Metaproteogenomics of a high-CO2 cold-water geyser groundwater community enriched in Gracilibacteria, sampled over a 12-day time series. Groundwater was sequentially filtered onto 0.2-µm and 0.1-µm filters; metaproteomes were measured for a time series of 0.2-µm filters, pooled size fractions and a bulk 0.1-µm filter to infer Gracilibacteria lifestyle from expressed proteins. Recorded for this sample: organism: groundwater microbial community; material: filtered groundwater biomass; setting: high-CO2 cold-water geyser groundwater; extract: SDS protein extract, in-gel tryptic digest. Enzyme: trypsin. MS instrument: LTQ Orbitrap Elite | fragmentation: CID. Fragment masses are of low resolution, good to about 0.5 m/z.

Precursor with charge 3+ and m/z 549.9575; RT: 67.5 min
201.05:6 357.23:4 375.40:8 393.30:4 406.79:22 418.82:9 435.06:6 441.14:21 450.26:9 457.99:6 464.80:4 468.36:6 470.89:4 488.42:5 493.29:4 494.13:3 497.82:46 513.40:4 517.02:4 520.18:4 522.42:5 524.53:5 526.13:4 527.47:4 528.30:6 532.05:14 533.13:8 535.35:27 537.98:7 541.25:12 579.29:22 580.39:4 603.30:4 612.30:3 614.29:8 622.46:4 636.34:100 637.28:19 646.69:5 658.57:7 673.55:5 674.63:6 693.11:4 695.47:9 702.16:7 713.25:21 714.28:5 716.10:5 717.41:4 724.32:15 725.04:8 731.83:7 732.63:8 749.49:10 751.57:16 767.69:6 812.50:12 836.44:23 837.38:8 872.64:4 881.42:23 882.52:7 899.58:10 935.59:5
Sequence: AEVADQVVSLGGEFVK, 99%
PTMs: none | Monoisotopic mass: 1646.8516 Da | Precursor mass error: -0.5 ppm | Backbone bonds with an ion: 10 of 15 | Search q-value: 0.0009 | Stretches of unproven order: A1-E2, V3-Q6, F14-V15
Fragment matches: 201.05 b2 | 393.30 y3 | 406.79 b8^2 | 418.82 y8^2 | 441.14 b9-H2O^2 | 450.26 b9^2 | 497.82 b10-H2O^2 | 522.42 y4 | 535.35 b11^2 | 579.29 y5 | 580.39 y5 M+1 | 614.29 b6 | 636.34 y6 | 637.28 y6 M+1 | 713.25 b7 | 714.28 b7 M+1 | 724.32 y14^2 | 749.49 y7 | 751.57 b15^2 | 812.50 b8 | 836.44 y8 | 837.38 y8 M+1 | 881.42 b9-H2O | 882.52 b9-H2O M+1 | 899.58 b9 | 935.59 y9